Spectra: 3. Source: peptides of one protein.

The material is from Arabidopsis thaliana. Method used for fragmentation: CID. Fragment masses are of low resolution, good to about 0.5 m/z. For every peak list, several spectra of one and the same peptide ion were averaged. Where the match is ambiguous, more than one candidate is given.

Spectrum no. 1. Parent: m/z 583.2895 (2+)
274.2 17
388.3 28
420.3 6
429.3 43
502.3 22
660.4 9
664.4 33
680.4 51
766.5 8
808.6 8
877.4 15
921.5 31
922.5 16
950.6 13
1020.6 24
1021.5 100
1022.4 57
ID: (+144.10)-ENNTGSFPR (prob. 0.99)
Ion assignments:
274.2 17 b1
388.3 28 b2
420.3 6 n/a
429.3 43 n/a
502.3 22 b3
660.4 9 b5
664.4 33 y6
680.4 51 n/a
766.5 8 n/a
808.6 8 n/a
877.4 15 b7-NH3
921.5 31 n/a
922.5 16 n/a
950.6 13 n/a
1020.6 24 n/a
1021.5 100 n/a
1022.4 57 n/a

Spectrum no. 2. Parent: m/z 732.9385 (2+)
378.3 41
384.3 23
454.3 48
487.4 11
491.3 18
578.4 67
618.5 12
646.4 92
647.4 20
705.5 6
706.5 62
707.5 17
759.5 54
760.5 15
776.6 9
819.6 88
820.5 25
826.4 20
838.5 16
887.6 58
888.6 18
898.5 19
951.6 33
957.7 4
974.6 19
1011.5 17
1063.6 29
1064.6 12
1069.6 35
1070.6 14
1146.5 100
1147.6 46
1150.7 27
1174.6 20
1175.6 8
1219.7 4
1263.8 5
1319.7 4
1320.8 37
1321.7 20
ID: (+144.10)-GLSLMLQSISK(+144.10) (prob. 0.99)
Ion assignments:
378.3 41 y2
384.3 23 b3-H2O
454.3 48 n/a
487.4 11 a4
491.3 18 y3
578.4 67 y4
618.5 12 n/a
646.4 92 b5
647.4 20 b5 M+1
705.5 6 n/a
706.5 62 y5
707.5 17 y5 M+1
759.5 54 b6
760.5 15 b6 M+1
776.6 9 n/a
819.6 88 y6
820.5 25 y6 M+1
826.4 20 n/a
838.5 16 n/a
887.6 58 b7
888.6 18 b7 M+1
898.5 19 n/a
951.6 33 n/a
957.7 4 b8-NH3
974.6 19 b8
1011.5 17 n/a
1063.6 29 y8
1064.6 12 y8 M+1
1069.6 35 b9-H2O
1070.6 14 n/a
1146.5 100 n/a
1147.6 46 n/a
1150.7 27 y9
1174.6 20 b10
1175.6 8 b10 M+1
1219.7 4 n/a
1263.8 5 y10
1319.7 4 n/a
1320.8 37 n/a
1321.7 20 n/a

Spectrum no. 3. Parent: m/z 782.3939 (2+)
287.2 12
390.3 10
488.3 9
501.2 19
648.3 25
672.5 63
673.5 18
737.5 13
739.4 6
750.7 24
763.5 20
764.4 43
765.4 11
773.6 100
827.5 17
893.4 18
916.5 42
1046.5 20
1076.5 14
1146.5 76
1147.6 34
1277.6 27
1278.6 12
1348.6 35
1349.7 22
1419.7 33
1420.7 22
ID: (+144.10)-AAMTEEDLAELAR (prob. 0.99)
Ion assignments:
287.2 12 b2
390.3 10 a3
488.3 9 y4
501.2 19 b4-H2O
648.3 25 b5
672.5 63 y6
673.5 18 y6 M+1
737.5 13 n/a
739.4 6 n/a
750.7 24 n/a
763.5 20 n/a
764.4 43 n/a
765.4 11 n/a
773.6 100 prec-H2O++
827.5 17 n/a
893.4 18 n/a
916.5 42 y8
1046.5 20 n/a
1076.5 14 b9
1146.5 76 y10
1147.6 34 y10 M+1
1277.6 27 y11
1278.6 12 y11 M+1
1348.6 35 y12
1349.7 22 y12 M+1
1419.7 33 n/a
1420.7 22 n/a

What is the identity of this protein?
Presequence protease 1, chloroplastic/mitochondrial (PREP1, Q9LJL3).

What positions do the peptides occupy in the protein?
ENNTGSFPR (495-503), GLSLMLQSISK (504-514), AAMTEEDLAELAR (589-601).

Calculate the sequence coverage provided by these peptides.
Together they cover 33 out of 1080 residues (3%).